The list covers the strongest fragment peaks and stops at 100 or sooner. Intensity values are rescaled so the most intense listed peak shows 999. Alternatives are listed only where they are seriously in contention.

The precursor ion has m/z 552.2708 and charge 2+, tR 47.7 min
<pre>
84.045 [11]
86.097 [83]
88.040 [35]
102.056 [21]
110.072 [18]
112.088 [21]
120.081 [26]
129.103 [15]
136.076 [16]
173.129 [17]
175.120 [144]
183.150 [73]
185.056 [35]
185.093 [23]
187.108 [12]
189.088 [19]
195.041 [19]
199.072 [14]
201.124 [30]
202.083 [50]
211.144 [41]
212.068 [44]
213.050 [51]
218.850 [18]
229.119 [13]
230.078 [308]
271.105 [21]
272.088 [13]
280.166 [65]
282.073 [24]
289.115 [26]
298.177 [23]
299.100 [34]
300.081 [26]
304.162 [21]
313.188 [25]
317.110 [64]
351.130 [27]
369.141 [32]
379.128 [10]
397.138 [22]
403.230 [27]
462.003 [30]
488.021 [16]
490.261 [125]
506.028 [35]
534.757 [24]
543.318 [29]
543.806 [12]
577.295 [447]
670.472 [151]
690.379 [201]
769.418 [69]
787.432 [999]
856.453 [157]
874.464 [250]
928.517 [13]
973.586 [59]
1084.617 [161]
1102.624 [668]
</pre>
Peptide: DNSPLSSVER (prob. 0.99)
Precursor error: +1.4 ppm
Cleavages seen: 8 of 9
Observed mass: 1102.527 Da
Residues the ladder does not order: D1-N2
Explained peaks: 84.05 = E-H2O immonium, 86.10 = L/I immonium, 88.04 = a1, 102.06 = E immonium, 112.09 = R-NH3 immonium, 173.13 = int. LS-CO, 175.12 = y1, 183.15 = int. PL-CO, 185.09 = int. SP, 187.11 = int. SV, 201.12 = int. LS, 202.08 = a2, 211.14 = int. PL, 212.07 = b2-H2O, 213.05 = b2-NH3, 229.12 = int. VE, 230.08 = b2, 280.17 = int. SPL-H2O, 289.12 = a3, 298.18 = int. SPL, 299.10 = b3-H2O, 300.08 = b3-NH3, 304.16 = y2, 317.11 = b3, 397.14 = b4-NH3, 403.23 = y3, 490.26 = y4, 577.30 = y5, 690.38 = y6, 769.42 = y7-H2O, 787.43 = y7, 856.45 = y8-H2O, 874.46 = y8

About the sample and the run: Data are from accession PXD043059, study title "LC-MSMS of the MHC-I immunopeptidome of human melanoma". Material from Homo sapiens was analysed. Recorded for this sample: extract: MHC class I immunoprecipitated peptides. Digestion protocol: none (no protease). Spectra from orbitrap.